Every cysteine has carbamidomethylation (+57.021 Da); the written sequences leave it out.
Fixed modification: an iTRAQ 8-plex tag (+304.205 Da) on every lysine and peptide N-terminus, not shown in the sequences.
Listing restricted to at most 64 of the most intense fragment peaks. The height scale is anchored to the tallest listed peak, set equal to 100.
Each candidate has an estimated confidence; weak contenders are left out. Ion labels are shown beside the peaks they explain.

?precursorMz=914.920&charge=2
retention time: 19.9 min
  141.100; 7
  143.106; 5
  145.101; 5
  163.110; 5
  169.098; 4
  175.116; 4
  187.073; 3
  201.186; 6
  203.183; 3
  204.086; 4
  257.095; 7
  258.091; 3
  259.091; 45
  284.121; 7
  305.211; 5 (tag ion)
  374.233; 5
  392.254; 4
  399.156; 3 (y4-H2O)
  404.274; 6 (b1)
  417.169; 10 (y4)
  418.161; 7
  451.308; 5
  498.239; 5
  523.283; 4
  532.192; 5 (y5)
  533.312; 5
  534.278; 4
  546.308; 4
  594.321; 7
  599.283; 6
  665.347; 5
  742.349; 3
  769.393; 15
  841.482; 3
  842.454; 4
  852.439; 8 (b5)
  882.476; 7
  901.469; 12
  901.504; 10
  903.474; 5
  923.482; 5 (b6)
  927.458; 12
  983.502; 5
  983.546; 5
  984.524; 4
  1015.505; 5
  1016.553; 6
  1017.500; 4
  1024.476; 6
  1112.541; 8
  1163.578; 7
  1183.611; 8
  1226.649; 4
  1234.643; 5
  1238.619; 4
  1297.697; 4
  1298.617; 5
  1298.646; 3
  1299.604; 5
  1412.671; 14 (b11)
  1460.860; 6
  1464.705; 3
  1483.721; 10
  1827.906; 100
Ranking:
1. VEFGDATTTADPADD (confidence 70%)

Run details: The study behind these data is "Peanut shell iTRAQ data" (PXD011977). Sample organism: Arachis hypogaea. Sample details: run type: fraction series; material: shell; extract: high-pH reversed-phase peptide fraction; itraq channels: mixed treatment conditions. Protein digestion was performed with trypsin. Source instrument: TripleTOF 5600.